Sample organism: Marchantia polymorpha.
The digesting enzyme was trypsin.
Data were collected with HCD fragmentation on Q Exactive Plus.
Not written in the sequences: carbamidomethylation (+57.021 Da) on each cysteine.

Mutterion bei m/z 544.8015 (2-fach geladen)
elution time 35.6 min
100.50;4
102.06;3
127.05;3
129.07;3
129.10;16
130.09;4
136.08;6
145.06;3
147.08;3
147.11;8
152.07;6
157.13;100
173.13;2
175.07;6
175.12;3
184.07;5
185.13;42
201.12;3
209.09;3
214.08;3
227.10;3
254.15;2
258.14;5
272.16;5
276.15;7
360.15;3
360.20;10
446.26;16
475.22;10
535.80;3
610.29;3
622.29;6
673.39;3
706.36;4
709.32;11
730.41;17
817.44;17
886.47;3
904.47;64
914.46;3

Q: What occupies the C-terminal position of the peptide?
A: Lysine (K)

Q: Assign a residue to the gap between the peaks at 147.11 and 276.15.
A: With a residue mass of 129.04, glutamate (E) matches the gap of 129.04.

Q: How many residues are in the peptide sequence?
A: Residues: 11.

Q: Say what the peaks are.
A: y1 +K = 147.11, y2 +E = 276.15, y4 +GI = 446.26, y6 +QV = 673.39, y7 +G = 730.41, y8 +S = 817.44, y9 +S = 904.47, b2 +AL = 185.13, b3 +S = 272.16, y1-H2O = 129.10, y1-NH3 = 130.09, y2-H2O = 258.14, b3-H2O = 254.15, a2 = 157.13, prec-H2O^2 = 535.80, internal-SG-H2O = 127.05, internal-SG = 145.06, internal-SS-CO = 147.08, internal-LS-CO = 173.13, internal-SS = 175.07, internal-LS = 201.12, internal-SSGQ = 360.15, imm. E = 102.06

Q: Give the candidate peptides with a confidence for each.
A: ALSSGQVGIEK - confident

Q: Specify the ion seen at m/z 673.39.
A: The peak at m/z 673.39 comes from y6, that is, the last 6 residues (QVGIEK), charge 1+.